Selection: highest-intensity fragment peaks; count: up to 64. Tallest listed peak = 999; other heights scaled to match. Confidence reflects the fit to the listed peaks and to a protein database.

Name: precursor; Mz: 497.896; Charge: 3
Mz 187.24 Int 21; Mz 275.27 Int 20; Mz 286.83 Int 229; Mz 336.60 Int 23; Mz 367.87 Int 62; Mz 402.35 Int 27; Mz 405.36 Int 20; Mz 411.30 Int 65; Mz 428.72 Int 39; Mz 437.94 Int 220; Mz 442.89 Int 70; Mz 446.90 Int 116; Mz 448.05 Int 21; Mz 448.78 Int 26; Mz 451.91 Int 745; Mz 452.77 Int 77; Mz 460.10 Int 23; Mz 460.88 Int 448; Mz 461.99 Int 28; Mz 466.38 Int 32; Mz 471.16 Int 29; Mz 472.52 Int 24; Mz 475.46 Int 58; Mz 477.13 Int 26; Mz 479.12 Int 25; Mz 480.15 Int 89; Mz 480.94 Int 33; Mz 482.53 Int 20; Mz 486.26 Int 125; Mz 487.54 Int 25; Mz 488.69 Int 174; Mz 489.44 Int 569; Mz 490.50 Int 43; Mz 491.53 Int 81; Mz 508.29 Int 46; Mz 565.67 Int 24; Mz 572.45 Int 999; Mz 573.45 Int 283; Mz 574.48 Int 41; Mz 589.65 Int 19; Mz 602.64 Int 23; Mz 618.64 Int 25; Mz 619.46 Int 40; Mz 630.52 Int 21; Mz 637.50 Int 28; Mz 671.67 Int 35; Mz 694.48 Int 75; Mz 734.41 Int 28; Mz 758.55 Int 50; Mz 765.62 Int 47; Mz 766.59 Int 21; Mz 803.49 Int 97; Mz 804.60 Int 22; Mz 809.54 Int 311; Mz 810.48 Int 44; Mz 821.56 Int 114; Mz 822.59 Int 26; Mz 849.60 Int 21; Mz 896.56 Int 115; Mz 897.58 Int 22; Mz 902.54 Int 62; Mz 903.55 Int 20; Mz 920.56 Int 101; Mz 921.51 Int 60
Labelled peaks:
m/z 475.46: y5
m/z 572.45: y6 +P
m/z 286.83: y6++
m/z 671.67: y7 +V
m/z 758.55: y8 +S
m/z 619.46: b5
m/z 734.41: b6 +D
m/z 821.56: b7 +S
m/z 411.30: b7++
m/z 920.56: b8 +V
m/z 460.88: b8++
m/z 803.49: b7-H2O
m/z 451.91: b8-H2O++
m/z 573.45: y6 isotope
m/z 804.60: b7-H2O isotope
m/z 822.59: b7 isotope
m/z 921.51: b8 isotope
Interpretation: RAEM(ox)DDSVPDAAAK (confidence 98%)
PTMs: oxidation on M4
Chemical formula: C59H98N18O25S
Theoretical neutral mass: 1490.6671 Da
Intensity explained: 53%
Precursor neutral mass: 1490.666 Da

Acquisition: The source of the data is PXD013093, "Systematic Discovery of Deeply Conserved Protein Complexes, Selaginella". Sample species: Selaginella moellendorffii. The protein sample was treated with trypsin for digestion. The instrument was Orbitrap Fusion Lumos. Fragment tolerance: 0.5 m/z.